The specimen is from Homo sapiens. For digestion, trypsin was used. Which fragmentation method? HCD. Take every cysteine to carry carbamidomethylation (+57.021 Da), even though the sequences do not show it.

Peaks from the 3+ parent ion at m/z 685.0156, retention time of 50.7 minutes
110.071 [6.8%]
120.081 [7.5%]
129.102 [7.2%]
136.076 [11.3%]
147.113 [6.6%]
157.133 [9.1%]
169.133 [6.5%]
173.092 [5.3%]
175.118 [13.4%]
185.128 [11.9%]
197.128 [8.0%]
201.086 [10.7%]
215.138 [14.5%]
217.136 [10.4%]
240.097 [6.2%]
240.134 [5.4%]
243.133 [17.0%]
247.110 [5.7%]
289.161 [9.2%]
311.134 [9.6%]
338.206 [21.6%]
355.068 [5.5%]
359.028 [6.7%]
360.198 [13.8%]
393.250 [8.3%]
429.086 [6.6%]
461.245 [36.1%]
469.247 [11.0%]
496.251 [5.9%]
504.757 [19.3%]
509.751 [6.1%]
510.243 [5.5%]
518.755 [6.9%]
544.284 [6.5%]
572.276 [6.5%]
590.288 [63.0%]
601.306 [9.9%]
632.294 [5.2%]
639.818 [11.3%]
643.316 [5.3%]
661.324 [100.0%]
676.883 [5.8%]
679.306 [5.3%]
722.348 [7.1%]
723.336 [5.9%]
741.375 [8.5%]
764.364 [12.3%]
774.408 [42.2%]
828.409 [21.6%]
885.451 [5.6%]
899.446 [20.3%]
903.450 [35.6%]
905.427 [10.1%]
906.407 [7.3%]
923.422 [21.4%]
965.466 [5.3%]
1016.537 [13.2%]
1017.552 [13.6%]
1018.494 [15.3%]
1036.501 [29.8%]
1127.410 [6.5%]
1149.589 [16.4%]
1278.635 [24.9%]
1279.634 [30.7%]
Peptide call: LAEGDHVNSLLEIAETANR at M+1 (confidence 90%)
Mods: none
Monoisotopic mass: 2051.0283 Da
Intensity explained: 65%
Bond coverage: 12 of 18
Species: Homo sapiens
Neutral mass: 2052.025 Da (M+1 peak)
Order taken from the database: L1-A2, E3-V7, N8-S9
Peak identities:
  175.118 y1
  289.161 y2
  360.198 y3
  461.245 y4
  590.288 y5
  661.324 y6
  774.408 y7
  903.450 y8
  1016.537 y9
  185.128 b2
  722.348 b7
  923.422 b9
  1036.501 b10
  518.755 b10++
  1149.589 b11
  1278.635 b12
  639.818 b12++
  572.276 y5-H2O
  643.316 y6-H2O
  1018.494 b10-H2O
  509.751 b10-H2O++
  510.243 b10-NH3++
  157.133 a2
  173.092 internal-TA
  201.086 internal-AE
  215.138 internal-LE-CO
  243.133 internal-LE
  110.071 Imm-H
  1279.634 b12 isotope